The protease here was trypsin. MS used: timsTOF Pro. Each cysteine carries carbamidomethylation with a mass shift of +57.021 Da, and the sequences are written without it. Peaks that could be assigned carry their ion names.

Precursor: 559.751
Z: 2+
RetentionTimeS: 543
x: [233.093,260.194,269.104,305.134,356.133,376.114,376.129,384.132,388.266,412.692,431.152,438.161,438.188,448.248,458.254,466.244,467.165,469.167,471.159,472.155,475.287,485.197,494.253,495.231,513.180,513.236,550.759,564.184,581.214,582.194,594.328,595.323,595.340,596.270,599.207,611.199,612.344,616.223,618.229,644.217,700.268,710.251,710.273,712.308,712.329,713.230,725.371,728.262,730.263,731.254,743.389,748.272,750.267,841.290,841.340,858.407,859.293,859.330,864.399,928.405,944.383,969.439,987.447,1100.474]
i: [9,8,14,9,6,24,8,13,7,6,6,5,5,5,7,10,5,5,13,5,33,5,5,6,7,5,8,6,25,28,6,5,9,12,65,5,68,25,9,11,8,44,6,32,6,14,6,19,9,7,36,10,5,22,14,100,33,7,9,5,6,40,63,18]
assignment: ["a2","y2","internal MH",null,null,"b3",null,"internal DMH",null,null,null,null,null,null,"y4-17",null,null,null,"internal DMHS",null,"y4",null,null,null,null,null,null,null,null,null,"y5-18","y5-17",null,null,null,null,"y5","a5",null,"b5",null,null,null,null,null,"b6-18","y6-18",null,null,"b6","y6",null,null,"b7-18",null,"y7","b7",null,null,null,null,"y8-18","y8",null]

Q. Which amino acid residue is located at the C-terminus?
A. Residue: lysine (K).

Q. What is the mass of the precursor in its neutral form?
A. The neutral mass is 1117.487 Da, from (m/z − 1.00728) × 2.

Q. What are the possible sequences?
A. MEDMHSQIK
Match confidence: almost certain, 99%

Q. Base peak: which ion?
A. The annotation at m/z 858.407 is y7, which stands for the last 7 residues (DMHSQIK), charge 1+.